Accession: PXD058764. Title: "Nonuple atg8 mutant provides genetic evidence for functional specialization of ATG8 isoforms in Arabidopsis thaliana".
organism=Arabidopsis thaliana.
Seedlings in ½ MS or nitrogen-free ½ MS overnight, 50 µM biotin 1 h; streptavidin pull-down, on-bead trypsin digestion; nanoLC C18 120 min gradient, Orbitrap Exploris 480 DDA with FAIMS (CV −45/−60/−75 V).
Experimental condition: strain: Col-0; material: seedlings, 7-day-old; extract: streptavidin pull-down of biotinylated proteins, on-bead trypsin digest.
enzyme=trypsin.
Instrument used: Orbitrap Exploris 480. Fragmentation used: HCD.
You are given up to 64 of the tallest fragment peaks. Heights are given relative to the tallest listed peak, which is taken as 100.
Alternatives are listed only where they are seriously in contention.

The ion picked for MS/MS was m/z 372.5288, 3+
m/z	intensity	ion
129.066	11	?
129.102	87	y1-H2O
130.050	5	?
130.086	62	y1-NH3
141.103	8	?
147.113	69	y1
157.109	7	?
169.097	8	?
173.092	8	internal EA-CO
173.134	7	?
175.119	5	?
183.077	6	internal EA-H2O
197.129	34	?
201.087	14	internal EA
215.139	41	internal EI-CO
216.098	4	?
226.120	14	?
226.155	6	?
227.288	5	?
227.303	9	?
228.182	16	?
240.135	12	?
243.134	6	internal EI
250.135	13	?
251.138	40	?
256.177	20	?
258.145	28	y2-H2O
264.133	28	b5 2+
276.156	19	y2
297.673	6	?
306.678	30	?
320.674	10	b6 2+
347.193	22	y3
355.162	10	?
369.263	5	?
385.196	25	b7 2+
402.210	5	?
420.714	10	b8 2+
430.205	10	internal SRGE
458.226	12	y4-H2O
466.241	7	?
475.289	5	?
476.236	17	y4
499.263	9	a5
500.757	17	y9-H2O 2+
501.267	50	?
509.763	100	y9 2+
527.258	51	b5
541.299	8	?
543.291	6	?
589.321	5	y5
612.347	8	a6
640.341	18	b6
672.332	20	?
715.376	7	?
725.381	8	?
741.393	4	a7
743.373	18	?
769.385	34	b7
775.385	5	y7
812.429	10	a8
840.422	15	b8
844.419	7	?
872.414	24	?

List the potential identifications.
PSRGEIEAEK (confident, 99%)

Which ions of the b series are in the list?
b5, b6, b7 and b8.

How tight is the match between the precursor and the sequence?
By calculation the m/z is 372.5279, which means an error of +2.4 ppm.

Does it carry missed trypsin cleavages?
1: after R3.

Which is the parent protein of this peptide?
non-specific serine/threonine protein kinase (AT9943_LOCUS10631, A0A7G2EMW4), residues 459 to 468 (not unique: other genes encoding it, 2).